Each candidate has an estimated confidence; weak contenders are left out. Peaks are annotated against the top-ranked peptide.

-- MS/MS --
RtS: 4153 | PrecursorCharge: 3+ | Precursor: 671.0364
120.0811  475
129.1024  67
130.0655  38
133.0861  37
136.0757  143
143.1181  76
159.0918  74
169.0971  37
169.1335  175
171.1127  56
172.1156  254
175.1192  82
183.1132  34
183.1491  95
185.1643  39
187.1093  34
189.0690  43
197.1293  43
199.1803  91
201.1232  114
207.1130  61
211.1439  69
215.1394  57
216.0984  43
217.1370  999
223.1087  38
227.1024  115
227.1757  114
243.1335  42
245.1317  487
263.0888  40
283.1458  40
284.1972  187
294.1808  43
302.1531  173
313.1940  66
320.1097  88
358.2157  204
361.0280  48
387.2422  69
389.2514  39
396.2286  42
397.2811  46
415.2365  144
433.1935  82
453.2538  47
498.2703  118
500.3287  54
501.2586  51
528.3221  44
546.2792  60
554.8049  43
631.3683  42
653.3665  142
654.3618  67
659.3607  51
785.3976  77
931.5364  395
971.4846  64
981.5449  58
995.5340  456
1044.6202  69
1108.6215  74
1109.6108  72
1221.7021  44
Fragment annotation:
175.1192: y1+
785.3976: y6+
995.5340: y8+
498.2703: y8++
1108.6215: y9+
1221.7021: y10+
245.1317: b2+
358.2157: b3+
931.5364: y8-CH4SO+
1044.6202: y9-CH4SO+
217.1370: a2+
143.1181: int(GL-CO)
171.1127: int(GL)
183.1491: int(LP-CO)
189.0690: int(MG)
197.1293: int(LT-H2O)
199.1803: int(LL-CO)
211.1439: int(LP)
215.1394: int(LT)
227.1757: int(LL)
263.0888: int(MM)
284.1972: int(GLL)
302.1531: int(MGL)
320.1097: int(MMG)
397.2811: int(GLLL)
415.2365: int(MGLL)
433.1935: int(LMMG)
136.0757: immonium Y
Leading candidate: MLLMMGLLLPLTYAM(+15.99)KR (fairly confident)
Modified residues: oxidation on M15
Elemental formula: C91H159N21O21S4
Explained intensity: 62%
Backbone bonds with an ion: 7 of 16
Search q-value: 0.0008
Stretches of unproven order: M1-L2, M4-L7, P10-L11, T12-K16

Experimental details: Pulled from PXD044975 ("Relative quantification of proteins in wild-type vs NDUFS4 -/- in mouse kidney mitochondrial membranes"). Sample species: Mus musculus. The sample: material: kidney mitochondrial membranes; genotype: wild type; health: healthy; time: age 4-5 weeks. Digestion of the proteins employed trypsin. Instrument: Q Exactive HF; fragmentation: HCD.